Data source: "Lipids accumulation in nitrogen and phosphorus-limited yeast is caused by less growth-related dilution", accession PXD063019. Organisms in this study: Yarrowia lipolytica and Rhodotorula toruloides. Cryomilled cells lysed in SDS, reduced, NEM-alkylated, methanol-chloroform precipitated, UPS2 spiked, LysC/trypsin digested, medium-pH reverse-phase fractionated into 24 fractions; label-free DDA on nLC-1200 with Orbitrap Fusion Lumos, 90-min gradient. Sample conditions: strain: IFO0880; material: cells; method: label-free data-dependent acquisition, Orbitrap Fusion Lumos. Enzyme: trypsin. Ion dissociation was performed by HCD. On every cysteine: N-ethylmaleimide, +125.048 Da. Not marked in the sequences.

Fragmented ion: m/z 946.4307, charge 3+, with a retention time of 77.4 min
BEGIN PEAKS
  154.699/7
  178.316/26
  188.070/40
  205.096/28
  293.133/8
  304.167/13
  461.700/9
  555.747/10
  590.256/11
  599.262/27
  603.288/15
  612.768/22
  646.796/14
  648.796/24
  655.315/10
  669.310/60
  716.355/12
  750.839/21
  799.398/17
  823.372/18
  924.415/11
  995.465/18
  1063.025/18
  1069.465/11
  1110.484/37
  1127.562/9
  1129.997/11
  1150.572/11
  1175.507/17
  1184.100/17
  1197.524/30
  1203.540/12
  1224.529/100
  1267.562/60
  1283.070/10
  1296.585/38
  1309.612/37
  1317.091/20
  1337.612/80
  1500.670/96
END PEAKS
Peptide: ARYPDGYTADNLPDLSQDEHFQVW [50%] or ARYPDGYTADNIPDLSQDEHFQVW [50%]
The I/L forms fit the peaks equally well.
Peak assignments for the first candidate: 205.096: y1 | 304.167: y2 | 716.355: y5 | 1175.507: y9 | 1500.670: y12 | 750.839: y12++ | 603.288: b5 | 823.372: b7 | 924.415: b8 | 995.465: b9 | 1110.484: b10 | 555.747: b10++ | 1224.529: b11 | 612.768: b11++ | 1337.612: b12 | 669.310: b12++ | 1129.997: b20++ | 1203.540: b21++ | 1267.562: b22++ | 1317.091: b23++ | 1296.585: y22-H2O++ | 1309.612: a12